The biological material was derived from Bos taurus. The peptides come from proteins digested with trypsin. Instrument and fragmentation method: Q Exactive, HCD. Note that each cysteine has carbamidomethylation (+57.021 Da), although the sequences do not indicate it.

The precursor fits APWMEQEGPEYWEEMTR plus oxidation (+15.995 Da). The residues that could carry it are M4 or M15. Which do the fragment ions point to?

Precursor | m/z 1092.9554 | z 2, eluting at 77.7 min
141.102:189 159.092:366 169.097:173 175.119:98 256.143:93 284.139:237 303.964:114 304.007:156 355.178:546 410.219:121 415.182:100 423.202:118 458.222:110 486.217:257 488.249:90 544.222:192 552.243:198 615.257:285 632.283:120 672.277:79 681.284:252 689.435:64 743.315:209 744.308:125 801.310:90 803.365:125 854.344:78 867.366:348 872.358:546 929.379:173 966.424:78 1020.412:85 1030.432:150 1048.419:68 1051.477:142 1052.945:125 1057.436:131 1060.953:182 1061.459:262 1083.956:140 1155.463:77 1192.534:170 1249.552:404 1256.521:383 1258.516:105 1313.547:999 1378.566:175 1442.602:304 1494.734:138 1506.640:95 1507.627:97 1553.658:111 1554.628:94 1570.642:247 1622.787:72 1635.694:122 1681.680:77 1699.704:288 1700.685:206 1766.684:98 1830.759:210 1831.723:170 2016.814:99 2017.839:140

The modification is on M15: APWMEQEGPEYWEEM[Oxidation]TR. M15 accounts for b7 at 872.358, y9 at 1256.521 and y10 at 1313.547, which M4 cannot do.

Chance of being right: 99%
Assigned peaks:
y10 1313.547
b7 872.358
b3 355.178
y10-CH4SO 1249.552
y9 1256.521
imm. W 159.092
y6 867.366
y11 1442.602
y13 1699.704
b5 615.257
precursor-CH4SO++ 13C 1061.459
b4 486.217
y5 681.284
y12 1570.642
internal PW 284.139
b6 743.315
y4 552.243
internal PWME 544.222
a2 141.102
precursor-CH4SO++ 1060.953
b2 169.097
b8 929.379
y9-CH4SO 1192.534
y7 1030.432
precursor-H2O++ 1083.956
y16++ 1057.436
y6-CH4SO 803.365
y13-CH4SO 1635.694
y3 423.202
a4 458.222
internal PWM 415.182
y15 2016.814
y1 175.119
y12-CH4SO 1506.640
internal PW-CO 256.143
y4-CH4SO 488.249
internal PWMEQ 672.277
b7-H2O 854.344
y13-H2O 1681.680
b10 1155.463
y16-H2O++ 1048.419